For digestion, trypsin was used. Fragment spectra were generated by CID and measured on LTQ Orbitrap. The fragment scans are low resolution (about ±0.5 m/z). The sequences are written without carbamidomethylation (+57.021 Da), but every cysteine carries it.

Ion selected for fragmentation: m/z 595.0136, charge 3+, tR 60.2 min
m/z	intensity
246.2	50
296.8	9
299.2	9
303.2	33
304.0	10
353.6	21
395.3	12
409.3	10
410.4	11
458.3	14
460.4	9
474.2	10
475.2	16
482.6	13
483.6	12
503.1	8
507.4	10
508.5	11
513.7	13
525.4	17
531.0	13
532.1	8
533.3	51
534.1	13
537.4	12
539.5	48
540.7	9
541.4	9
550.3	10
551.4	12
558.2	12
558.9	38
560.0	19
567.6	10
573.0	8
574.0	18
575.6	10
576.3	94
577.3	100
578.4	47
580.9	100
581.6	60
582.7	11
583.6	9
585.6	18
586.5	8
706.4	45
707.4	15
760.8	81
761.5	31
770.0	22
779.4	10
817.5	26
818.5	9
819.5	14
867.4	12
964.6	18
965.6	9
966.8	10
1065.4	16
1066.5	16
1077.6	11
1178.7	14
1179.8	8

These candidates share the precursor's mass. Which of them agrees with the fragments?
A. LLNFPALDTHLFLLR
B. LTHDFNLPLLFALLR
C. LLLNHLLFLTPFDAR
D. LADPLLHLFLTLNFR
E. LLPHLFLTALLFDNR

C, peptide LLLNHLLFLTPFDAR. In terms of matched b and y ions, the counts are 3 for A, 2 for B, 18 for C, 3 for D and 6 for E.

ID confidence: confident
Fragment ions:
y2	246.2
y5++	303.2
b7++	409.3
y7++	410.4
b9++	539.5
b10-H2O++	580.9
y6	706.4
y6 M+1	707.4
y13++	779.4
b7	817.5
b7 M+1	818.5
y7	819.5
b8	964.6
b8 M+1	965.6
b9	1077.6
b10	1178.7
b10 M+1	1179.8